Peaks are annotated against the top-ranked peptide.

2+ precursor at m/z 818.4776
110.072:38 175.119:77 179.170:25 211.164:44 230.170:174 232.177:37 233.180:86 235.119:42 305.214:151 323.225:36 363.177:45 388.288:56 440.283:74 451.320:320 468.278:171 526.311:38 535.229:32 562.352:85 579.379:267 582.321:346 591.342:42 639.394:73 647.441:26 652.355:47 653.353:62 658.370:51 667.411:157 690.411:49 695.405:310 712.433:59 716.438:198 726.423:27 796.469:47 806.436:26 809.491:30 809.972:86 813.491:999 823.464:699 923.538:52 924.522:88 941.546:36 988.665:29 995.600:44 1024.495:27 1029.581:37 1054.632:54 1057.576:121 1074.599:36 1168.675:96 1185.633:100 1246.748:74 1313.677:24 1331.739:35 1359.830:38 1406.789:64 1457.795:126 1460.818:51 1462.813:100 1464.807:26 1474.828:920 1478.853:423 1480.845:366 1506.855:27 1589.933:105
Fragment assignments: 451.32 [y1+], 579.38 [y2+], 716.44 [y3+], 813.49 [y4+], 941.55 [y5+], 1054.63 [y6+], 1168.68 [y7+], 468.28 [b1+], 582.32 [b2+], 695.41 [b3+], 823.46 [b4+], 1057.58 [b6+], 1185.63 [b7+], 562.35 [y2-NH3+], 796.47 [y4-NH3+], 924.52 [y5-NH3+], 806.44 [b4-NH3+], 440.28 [a1+], 667.41 [a3+], 1029.58 [a6+], 235.12 [internal PH], 363.18 [internal QPH], 110.07 [imm. H], 305.21 [intact tag]
Potential peptides:
#1 (tmtpro)-YNIQPHQK(tmtpro), 99%
PTMs: a TMTpro tag on the N-terminus and a TMTpro tag on K8
Molecular formula: C62[13C]14H120N16[15N]4O19
Calculated mass: 1634.9390 Da
Error: +1.0 ppm
Matched intensity: 55%
Bonds covered: 7 of 7
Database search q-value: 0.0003
Protein: Alpha-2-macroglobulin-like (LOC103050261, A0A9F5JDR1)
Species: Python bivittatus
Stretches of unproven order: none

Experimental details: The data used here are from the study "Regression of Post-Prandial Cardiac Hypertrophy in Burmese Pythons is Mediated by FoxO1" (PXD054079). The sample was obtained from Python bivittatus. Conditions of this sample: material: heart ventricle tissue; mixed: pooled feeding timepoints (TMT multiplex). Peptides were produced with trypsin as the protease. The mass spectrometer was Q Exactive HF-X. Multiply charged fragments may be listed at their singly charged m/z, since the data were charge-deconvoluted.